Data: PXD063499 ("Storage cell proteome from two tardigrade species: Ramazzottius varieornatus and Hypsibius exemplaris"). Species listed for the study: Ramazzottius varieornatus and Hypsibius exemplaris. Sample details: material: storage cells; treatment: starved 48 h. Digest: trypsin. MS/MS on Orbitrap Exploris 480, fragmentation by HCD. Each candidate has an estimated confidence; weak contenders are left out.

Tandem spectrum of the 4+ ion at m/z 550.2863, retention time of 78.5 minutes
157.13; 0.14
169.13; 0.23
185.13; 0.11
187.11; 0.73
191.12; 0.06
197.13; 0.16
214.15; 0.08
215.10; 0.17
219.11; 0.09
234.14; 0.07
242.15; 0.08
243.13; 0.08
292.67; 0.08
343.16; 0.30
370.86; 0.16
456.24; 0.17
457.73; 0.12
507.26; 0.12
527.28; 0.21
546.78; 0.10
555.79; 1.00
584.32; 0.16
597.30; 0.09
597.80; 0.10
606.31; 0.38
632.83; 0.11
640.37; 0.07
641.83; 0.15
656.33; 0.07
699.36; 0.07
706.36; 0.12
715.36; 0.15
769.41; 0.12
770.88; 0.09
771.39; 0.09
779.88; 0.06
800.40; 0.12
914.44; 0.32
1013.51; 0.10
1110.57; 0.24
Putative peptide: DVQLALEFATPVNTDGRHSK (0.99)
Mods: none
Mass error: +1.5 ppm
Share of listed intensity explained: 99%
Cleavages seen: 15 of 19
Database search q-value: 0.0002
Protein match: Vitellogenin (RvY_01073-1, A0A1D1UL42)
Location: 761-780
Protein's organism: Ramazzottius varieornatus
Assignments: internal LA-CO 157.13, internal PV-CO 169.13, internal LA 185.13, a2 187.11, internal FA-CO 191.12, internal PV 197.13, internal QL-CO 214.15, b2 215.10, internal FA 219.11, y2 234.14, internal QL 242.15, internal LE 243.13, y5^2 292.67, b3 343.16, y10^3 370.86, b4 456.24, y8^2 457.73, y9^2 507.26, b5 527.28, y10-H2O^2 546.78, y10^2 555.79, y5 584.32, y11-H2O^2 597.30, y11-NH3^2 597.80, y11^2 606.31, y12-H2O^2 632.83, b6 640.37, y12^2 641.83, y6 699.36, y13-H2O^2 706.36, y13^2 715.36, b7 769.41, y14-H2O^2 770.88, y14-H2O^2 iso1 771.39, y14^2 779.88, y7 800.40, y8 914.44, y9 1013.51, y10 1110.57